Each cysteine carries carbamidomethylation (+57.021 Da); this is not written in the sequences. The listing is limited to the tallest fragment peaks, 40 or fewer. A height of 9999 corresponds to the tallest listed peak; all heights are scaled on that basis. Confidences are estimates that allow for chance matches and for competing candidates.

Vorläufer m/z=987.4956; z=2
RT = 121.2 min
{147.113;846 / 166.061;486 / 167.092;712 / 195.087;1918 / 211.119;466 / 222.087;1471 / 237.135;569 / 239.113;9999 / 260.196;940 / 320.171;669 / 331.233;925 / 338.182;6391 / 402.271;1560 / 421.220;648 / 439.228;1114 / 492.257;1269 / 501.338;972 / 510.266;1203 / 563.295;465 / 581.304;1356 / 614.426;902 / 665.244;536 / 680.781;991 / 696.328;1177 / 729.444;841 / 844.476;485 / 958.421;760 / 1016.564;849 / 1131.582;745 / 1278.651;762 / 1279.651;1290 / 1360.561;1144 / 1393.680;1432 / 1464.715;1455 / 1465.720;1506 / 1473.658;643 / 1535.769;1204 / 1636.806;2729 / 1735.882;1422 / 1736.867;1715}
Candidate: THVTAADFDTADDIVAALK (confident, 99%)
Modified residues: none
Molecular formula: C86H136N22O31
Intensity explained: 86%
Cleavages seen: 16 of 18
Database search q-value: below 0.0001
Source protein: Mpl protein (mpl, Q6MLQ5)
Protein's organism: Bdellovibrio bacteriovorus
Order not fixed by the main ion series: T1-H2, T10-A11
Labelled peaks:
{147.113;846 "y1" / 166.061;486 "unassigned" / 167.092;712 "unassigned" / 195.087;1918 "unassigned" / 211.119;466 "a2" / 222.087;1471 "unassigned" / 237.135;569 "int. HV" / 239.113;9999 "b2" / 260.196;940 "y2" / 320.171;669 "b3-H2O" / 331.233;925 "y3" / 338.182;6391 "b3" / 402.271;1560 "y4" / 421.220;648 "b4-H2O" / 439.228;1114 "b4" / 492.257;1269 "b5-H2O" / 501.338;972 "y5" / 510.266;1203 "b5" / 563.295;465 "b6-H2O" / 581.304;1356 "b6" / 614.426;902 "y6" / 665.244;536 "unassigned" / 680.781;991 "b13++" / 696.328;1177 "b7" / 729.444;841 "y7" / 844.476;485 "y8" / 958.421;760 "b9" / 1016.564;849 "y10" / 1131.582;745 "y11" / 1278.651;762 "y12" / 1279.651;1290 "unassigned" / 1360.561;1144 "b13" / 1393.680;1432 "y13" / 1464.715;1455 "y14" / 1465.720;1506 "y14 M+1" / 1473.658;643 "b14" / 1535.769;1204 "y15" / 1636.806;2729 "y16" / 1735.882;1422 "y17" / 1736.867;1715 "unassigned"}

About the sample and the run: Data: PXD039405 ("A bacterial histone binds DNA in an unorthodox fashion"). Recorded for this sample: organism: Bdellovibrio bacteriovorus; material: cells; extract: whole cell extract; method: Q Exactive, HCD, 120 min gradient. The protease here was trypsin. Fragment ions were generated by HCD.